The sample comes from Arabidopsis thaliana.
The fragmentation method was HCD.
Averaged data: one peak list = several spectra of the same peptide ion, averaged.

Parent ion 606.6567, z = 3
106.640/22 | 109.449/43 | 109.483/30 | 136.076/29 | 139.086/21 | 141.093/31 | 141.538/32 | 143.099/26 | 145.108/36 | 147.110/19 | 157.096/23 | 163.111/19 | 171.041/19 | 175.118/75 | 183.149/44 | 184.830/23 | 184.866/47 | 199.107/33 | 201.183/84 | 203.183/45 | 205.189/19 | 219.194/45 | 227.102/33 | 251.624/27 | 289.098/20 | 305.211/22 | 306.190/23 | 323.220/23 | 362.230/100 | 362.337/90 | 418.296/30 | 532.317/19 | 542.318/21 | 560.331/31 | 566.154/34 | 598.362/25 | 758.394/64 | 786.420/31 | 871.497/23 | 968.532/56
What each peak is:
362.23 b1
175.12 y1
758.39 y6-CH4SO
968.53 y8-CH4SO
786.42 b5
560.33 b3
598.36 y5-CH4SO
305.21 cleaved tag
542.32 b3-H2O
Call: (+304.21)-GPTPEPLC(+57.02)QVM(+15.99)LR
Estimated confidence: 90%
PTMs: an iTRAQ 8-plex tag on the N-terminus, carbamidomethylation on C8 and oxidation on M11
Elemental formula: C71[13C]7H132N21[15N]O23S2
Theoretical neutral mass: 1816.9482 Da
Intensity explained: 30%
Taxon: Arabidopsis thaliana
Order taken from the database: P2-T3, P4-E5, P6-L12